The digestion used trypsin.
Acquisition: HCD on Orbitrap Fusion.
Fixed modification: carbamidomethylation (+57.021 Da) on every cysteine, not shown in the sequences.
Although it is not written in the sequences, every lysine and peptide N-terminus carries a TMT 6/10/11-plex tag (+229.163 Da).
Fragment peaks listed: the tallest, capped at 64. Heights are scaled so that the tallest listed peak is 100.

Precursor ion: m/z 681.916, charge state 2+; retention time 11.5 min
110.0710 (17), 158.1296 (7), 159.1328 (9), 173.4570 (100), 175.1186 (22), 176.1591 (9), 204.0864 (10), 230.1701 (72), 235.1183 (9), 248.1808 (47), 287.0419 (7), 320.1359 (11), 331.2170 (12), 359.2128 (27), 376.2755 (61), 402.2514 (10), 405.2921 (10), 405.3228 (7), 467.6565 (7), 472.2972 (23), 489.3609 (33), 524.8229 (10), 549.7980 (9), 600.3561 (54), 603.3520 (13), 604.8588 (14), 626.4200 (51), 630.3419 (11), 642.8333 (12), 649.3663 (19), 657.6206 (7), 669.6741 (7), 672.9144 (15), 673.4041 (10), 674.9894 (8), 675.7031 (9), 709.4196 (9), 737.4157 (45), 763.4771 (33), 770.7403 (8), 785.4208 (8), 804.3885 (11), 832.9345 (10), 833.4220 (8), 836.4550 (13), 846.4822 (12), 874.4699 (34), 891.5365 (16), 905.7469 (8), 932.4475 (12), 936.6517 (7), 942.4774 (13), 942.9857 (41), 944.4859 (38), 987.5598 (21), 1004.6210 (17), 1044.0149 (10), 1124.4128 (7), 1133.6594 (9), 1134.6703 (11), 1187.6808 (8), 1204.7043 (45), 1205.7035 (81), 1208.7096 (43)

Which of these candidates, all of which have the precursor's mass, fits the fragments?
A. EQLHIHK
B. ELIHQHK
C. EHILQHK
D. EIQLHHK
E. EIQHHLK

E, sequence EIQHHLK. In terms of matched b and y ions, the counts are 8 for A, 6 for B, 4 for C, 8 for D and 12 for E.

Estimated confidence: 0.90
Competing matches: ELQHHLK - 0.05
Ion assignments (top candidate):
imm H	110.0710
whole tag	230.1701
a1	331.2170
b1	359.2128
y1	376.2755
b2	472.2972
y2	489.3609
b3	600.3561
y3	626.4200
precursor-H2O 2+	672.9144
precursor-NH3 2+	673.4041
a4	709.4196
b4	737.4157
y4	763.4771
a5	846.4822
b5	874.4699
y5	891.5365
b6	987.5598
y6	1004.6210